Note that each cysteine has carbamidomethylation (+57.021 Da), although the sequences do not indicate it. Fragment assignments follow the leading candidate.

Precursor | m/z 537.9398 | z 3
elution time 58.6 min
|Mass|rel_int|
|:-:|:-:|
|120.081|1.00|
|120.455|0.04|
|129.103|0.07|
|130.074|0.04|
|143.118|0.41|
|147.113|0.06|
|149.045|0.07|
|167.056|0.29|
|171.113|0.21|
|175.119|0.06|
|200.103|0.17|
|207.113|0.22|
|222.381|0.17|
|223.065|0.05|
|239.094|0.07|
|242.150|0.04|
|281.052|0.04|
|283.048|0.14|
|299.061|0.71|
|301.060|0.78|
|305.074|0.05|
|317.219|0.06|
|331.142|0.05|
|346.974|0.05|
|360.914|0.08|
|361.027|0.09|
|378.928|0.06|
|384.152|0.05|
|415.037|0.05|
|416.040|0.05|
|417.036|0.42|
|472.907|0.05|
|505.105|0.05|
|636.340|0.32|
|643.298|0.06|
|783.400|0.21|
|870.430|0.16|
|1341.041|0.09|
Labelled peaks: 147.11 y1 +K; 317.22 y3 +GL; 636.34 y6 +GS[Formyl]F; 783.40 y7 +F; 870.43 y8 +S; 171.11 b2 +GL; 242.15 b3 +A; 643.30 b7; 129.10 y1-18; 143.12 a2; 120.08 imm. F
Possible peptides:
1. GLAQGTDVSFGS[Formyl]FGLK, 85%
Elemental formula: C72H110N18O24 | Calculated monoisotopic mass: 1610.7940 Da | Precursor error: +2.2 ppm | Bonds covered: 8 of 15 | Order not shown by the fragments: G1-L2, Q4-D7, G11-F13, G14-L15

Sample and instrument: Peptides were produced with trypsin as the protease. Acquired with HCD fragmentation.